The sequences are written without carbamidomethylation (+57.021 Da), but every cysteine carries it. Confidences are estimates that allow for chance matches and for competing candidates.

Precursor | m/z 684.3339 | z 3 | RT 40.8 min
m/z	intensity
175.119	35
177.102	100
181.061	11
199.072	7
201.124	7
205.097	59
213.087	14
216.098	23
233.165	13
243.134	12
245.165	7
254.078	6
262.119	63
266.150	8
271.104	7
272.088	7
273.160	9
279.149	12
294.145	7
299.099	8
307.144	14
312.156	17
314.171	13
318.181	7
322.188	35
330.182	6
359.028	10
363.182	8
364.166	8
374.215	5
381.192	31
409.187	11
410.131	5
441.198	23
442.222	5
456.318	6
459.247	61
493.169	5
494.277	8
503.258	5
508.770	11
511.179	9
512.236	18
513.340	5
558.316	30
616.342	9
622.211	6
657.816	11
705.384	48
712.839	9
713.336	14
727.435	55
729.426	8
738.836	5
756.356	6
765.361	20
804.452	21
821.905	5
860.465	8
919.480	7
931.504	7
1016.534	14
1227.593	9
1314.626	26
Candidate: GFGFISQSN(-17.03)GGPDVFVHFR - more likely than not
Explained peaks: y1 (175.119) | y2 (322.188) | y3 (459.247) | y4 (558.316) | y5 (705.384) | y6 (804.452) | y7 (919.480) | y8 (1016.534) | y8++ (508.770) | y11 (1227.593) | y12 (1314.626) | y12++ (657.816) | y14++ (765.361) | y15++ (821.905) | b2 (205.097) | b3 (262.119) | b4 (409.187) | y3-NH3 (442.222) | y13-H2O++ (712.839) | y13-NH3++ (713.336) | y14-H2O++ (756.356) | a2 (177.102) | a4 (381.192) | internal IS (201.124) | internal PD (213.087) | internal SQ (216.098) | internal SN(-17.03)GG (299.099) | internal PDV (312.156) | internal GFI (318.181)

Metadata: Material from Vibrio anguillarum was analysed. The protein sample was treated with trypsin for digestion. Mass spectrometer Q Exactive, fragmentation HCD.